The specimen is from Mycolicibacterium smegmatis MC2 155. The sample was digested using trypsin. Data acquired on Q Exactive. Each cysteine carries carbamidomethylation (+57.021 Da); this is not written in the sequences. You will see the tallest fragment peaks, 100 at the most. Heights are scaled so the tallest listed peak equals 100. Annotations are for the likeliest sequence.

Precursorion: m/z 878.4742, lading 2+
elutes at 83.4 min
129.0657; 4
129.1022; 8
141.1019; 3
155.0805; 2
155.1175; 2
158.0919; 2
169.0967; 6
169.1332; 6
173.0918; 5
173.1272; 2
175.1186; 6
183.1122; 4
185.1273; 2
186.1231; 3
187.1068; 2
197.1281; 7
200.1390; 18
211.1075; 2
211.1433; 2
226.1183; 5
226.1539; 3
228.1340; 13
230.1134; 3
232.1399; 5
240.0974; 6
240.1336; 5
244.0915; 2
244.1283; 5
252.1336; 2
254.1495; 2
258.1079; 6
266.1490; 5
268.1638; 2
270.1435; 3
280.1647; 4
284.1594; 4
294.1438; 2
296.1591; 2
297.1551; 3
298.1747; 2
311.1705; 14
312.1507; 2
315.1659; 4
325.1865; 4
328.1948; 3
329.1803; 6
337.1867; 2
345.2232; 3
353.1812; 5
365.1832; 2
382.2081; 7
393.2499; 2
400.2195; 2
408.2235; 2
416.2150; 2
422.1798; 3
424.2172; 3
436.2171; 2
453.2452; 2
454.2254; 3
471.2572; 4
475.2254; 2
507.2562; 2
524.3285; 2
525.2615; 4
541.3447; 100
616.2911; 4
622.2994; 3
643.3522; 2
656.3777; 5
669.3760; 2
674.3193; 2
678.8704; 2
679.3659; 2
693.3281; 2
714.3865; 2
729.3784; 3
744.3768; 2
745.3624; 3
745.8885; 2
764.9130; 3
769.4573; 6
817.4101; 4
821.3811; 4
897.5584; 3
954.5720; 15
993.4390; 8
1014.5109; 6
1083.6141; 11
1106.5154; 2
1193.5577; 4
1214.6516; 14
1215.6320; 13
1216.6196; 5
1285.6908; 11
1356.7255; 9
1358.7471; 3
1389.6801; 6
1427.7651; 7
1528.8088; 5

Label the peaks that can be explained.
175.1186 (y1+), 232.1399 (y2+), 345.2232 (y3+), 541.3447 (y5+), 656.3777 (y6+), 769.4573 (y7+), 897.5584 (y8+), 954.5720 (y9+), 1083.6141 (y10+), 1214.6516 (y11+), 1285.6908 (y12+), 643.3522 (y12++), 1356.7255 (y13+), 678.8704 (y13++), 1427.7651 (y14+), 714.3865 (y14++), 1528.8088 (y15+), 764.9130 (y15++), 228.1340 (b2+), 329.1803 (b3+), 400.2195 (b4+), 471.2572 (b5+), 158.0919 (y1-NH3+), 328.1948 (y3-NH3+), 211.1075 (b2-NH3+), 311.1705 (b3-H2O+), 312.1507 (b3-NH3+), 382.2081 (b4-H2O+), 453.2452 (b5-H2O+), 454.2254 (b5-NH3+), 525.2615 (b6-NH3+), 200.1390 (a2+), 155.0805 (int(TA-H2O)), 169.1332 (int(PV-CO)), 173.0918 (int(TA)), 186.1231 (int(GK)), 197.1281 (int(PV)), 226.1183 (int(TAA-H2O)), 244.1283 (int(TAA)), 297.1551 (int(EGK-H2O)), 315.1659 (int(EGK)), 679.3659 (y13++ isotope)

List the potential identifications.
1. NLTAAAMEGKLDPVIGR: firm, 99%

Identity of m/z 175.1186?
m/z 175.1186 is identified as y1+, representing the last residue (R), charge 1+.